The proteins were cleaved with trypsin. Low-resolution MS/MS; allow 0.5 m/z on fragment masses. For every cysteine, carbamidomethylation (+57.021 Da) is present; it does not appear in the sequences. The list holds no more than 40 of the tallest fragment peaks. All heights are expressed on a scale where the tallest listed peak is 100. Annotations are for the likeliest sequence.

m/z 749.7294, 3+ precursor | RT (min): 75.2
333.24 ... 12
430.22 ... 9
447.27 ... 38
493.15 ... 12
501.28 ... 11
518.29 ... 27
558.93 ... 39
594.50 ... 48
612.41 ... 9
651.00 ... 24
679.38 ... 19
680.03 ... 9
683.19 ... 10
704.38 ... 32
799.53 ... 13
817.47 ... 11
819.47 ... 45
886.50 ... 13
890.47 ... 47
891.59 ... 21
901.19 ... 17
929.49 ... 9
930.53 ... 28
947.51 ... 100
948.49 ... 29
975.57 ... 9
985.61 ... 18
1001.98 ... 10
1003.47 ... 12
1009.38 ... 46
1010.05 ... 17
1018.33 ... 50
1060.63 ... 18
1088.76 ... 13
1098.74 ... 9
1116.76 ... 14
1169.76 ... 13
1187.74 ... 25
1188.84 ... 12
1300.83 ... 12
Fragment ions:
  333.24 y3
  430.22 y4-NH3
  447.27 y4
  501.28 y5-NH3
  518.29 y5
  558.93 b11++
  594.50 b12++
  651.00 b13++
  679.38 b14++
  704.38 y6
  817.47 b8
  819.47 y7
  886.50 b9-H2O
  890.47 y8
  891.59 y8 isotope
  901.19 b18++
  929.49 y9-H2O
  947.51 y9
  948.49 y9 isotope
  975.57 a10
  985.61 b10-H2O
  1001.98 b20++
  1003.47 b10
  1018.33 y20++
  1060.63 y10
  1116.76 b11
  1169.76 b12-H2O
  1187.74 b12
  1188.84 b12 isotope
  1300.83 b13
Putative IDs:
1) IVSAFDIASVLAIGADWANSAR	almost certain
Modified residues: none | Elemental formula: C101H159N27O31 | Matched intensity: 82% | Cleavages seen: 13 of 21 | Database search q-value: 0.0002 | Observed mass: 2246.166 Da | Order not shown by the fragments: I1-V2, S3-A8, S9-V10, A21-R22